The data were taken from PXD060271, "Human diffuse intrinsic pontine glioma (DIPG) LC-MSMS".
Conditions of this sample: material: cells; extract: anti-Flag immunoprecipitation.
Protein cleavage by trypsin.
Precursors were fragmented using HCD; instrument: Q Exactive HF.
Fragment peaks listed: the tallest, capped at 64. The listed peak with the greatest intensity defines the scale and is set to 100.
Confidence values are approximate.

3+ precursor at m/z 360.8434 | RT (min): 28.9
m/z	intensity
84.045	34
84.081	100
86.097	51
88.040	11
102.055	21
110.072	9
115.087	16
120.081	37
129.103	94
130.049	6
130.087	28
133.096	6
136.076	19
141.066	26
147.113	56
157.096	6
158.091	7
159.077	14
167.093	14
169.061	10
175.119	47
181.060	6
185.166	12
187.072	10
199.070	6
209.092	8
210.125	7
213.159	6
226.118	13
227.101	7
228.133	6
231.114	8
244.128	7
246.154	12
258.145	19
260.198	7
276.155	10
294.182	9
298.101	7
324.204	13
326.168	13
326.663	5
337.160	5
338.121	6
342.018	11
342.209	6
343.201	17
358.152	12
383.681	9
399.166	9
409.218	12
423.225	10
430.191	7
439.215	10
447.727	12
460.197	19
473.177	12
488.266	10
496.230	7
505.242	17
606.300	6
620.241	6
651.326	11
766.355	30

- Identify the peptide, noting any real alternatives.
  ADKDYH[+57.0215]FK
Estimated confidence: 90%

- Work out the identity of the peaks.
  84.081 immonium K-NH3; 88.040 immonium D; 110.072 immonium H; 120.081 immonium F; 129.103 y1-H2O; 130.087 y1-NH3; 136.076 immonium Y; 147.113 y1; 159.077 a2; 169.061 b2-H2O; 187.072 b2; 294.182 y2; 326.168 y4(2+); 383.681 y5(2+); 430.191 b4; 439.215 y6-NH3(2+); 447.727 y6(2+); 473.177 int(DYH[+57.0215]); 488.266 y3; 505.242 y7(2+); 651.326 y4; 766.355 y5

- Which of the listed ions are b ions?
  b2 and b4.

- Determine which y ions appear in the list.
  y1, y2, y3, y4, y5, y6 and y7.

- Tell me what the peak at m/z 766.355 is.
  Ion: y5. m/z: 766.355. Corresponds to the last 5 residues (DYHFK), charge 1+.